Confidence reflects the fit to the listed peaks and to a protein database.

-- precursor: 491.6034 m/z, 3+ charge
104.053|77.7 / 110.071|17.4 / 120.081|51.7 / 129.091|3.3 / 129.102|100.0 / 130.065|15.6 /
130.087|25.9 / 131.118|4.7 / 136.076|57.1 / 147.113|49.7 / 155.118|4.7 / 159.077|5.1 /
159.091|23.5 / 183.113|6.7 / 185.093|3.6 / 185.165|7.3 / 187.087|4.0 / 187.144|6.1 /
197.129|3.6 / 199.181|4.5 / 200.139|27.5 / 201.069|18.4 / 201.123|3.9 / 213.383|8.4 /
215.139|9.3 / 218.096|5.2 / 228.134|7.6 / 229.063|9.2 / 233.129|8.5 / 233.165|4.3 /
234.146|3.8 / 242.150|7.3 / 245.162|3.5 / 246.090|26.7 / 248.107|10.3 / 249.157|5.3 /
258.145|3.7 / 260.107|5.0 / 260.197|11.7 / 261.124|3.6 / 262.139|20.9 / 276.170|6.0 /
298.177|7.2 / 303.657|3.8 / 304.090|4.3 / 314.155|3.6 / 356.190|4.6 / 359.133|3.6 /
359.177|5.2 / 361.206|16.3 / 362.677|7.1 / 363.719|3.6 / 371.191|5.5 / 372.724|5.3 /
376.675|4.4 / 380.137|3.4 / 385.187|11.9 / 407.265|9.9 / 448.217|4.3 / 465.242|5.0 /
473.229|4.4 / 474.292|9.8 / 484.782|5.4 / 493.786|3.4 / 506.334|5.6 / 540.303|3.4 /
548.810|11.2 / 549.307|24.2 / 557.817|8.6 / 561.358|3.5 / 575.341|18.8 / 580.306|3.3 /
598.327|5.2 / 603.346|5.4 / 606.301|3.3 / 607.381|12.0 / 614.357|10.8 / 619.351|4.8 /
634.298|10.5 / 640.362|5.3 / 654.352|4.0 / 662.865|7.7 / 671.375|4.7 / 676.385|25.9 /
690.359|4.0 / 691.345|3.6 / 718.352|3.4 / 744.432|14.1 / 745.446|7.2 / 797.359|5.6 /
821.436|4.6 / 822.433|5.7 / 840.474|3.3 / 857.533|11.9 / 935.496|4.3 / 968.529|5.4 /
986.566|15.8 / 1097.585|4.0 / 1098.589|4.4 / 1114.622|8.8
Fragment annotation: y1 147.113; y2 260.197; y3 407.265; y4 506.334; y5 607.381; y6 744.432; y6^2 372.724; y7 857.533; y8 986.566; y8^2 493.786; y9 1114.622; y9^2 557.817; y10^2 614.357; y11^2 671.375; b2 246.090; b3 359.177; y1-H2O 129.102; y1-NH3 130.087; y6-H2O^2 363.719; y8-H2O^2 484.782; y9-NH3 1097.585; y9-H2O^2 548.810; y9-NH3^2 549.307; y11-NH3^2 662.865; b2-NH3 229.063; a2 218.096; int. TV-H2O 183.113; int. NI-CO 200.139; int. TV 201.123; int. NI 228.134; int. IQ 242.150; int. NIQ 356.190; int. IQE 371.191; immonium M 104.053; immonium H 110.071; immonium F 120.081; y9-NH3 13C 1098.589
Leading candidate: MNIQELHTVFLK (confident)
PTMs: none; Chemical formula: C67H109N17O18S; Share of listed intensity explained: 56%; Bond coverage: 11 of 11; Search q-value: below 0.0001; Order not shown by the fragments: none
Likely co-fragmented peptide: FKGDWYTTLVDK [z=3] - y2 262.139; b2 276.170; y3 361.206; b4 448.217; y4 474.292; y5 575.341; b5 634.298; y6 676.385; b6 797.359

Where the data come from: The sample was prepared from Maribacter sp. MAR_2009_72. Recorded for this sample: strain: MAR_2009_72 (DSM 29384); material: cells; medium: HaHa_100V with 0.3 g/L casamino acids; treatment: galactose; dose: 2 g/L; time: harvest at OD600 0.25. For digestion, trypsin was used. The fragmentation method was HCD, and the measurements were made on Q Exactive HF.